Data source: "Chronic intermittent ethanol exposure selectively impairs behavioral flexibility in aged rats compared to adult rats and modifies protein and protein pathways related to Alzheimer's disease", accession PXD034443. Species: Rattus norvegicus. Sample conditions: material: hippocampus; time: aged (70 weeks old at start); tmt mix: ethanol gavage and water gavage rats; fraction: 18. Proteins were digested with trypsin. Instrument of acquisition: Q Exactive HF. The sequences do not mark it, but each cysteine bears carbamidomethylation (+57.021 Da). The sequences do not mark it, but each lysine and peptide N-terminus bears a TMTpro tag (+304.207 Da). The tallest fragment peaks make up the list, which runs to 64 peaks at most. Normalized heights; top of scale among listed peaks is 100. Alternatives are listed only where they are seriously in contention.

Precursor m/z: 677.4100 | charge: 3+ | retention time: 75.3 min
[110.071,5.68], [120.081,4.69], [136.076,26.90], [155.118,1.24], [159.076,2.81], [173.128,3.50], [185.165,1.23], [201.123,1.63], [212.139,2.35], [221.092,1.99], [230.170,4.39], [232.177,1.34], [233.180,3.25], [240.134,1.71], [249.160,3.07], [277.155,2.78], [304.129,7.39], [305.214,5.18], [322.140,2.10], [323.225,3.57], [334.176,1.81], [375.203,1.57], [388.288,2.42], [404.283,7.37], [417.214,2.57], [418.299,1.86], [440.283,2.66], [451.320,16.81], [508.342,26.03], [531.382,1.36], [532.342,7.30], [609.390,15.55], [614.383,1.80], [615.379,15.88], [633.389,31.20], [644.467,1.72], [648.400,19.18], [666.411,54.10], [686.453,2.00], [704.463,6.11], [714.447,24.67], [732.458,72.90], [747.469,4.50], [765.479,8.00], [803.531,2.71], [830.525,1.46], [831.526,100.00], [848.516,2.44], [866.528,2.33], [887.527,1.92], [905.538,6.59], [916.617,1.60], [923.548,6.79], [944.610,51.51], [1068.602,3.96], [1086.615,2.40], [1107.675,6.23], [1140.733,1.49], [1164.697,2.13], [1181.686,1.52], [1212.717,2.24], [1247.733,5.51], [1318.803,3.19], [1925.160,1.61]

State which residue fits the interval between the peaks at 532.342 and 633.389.
With a residue mass of 101.048, threonine (T) matches the gap of 101.047.

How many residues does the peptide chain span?
It contains 14 residues.

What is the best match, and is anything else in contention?
  VQTVVLYGTVGTGK (very strong, 99%)

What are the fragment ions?
451.320 y1+
508.342 y2+
609.390 y3+
666.411 y4+
765.479 y5+
866.528 y6+
923.548 y7+
1086.615 y8+
404.283 b1+
532.342 b2+
633.389 b3+
732.458 b4+
831.526 b5+
944.610 b6+
1107.675 b7+
1164.697 b8+
648.400 y4-H2O+
747.469 y5-H2O+
848.516 y6-H2O+
905.538 y7-H2O+
1068.602 y8-H2O+
1181.686 y9-H2O+
615.379 b3-H2O+
714.447 b4-H2O+
1247.733 b9-H2O+
704.463 a4+
803.531 a5+
916.617 a6+
159.076 internal GT
173.128 internal TV-CO
201.123 internal TV
221.092 internal YG
249.160 internal LY-CO
277.155 internal LY
304.129 internal YGT-H2O
322.140 internal YGT
334.176 internal LYG
136.076 Y immonium
305.214 whole tag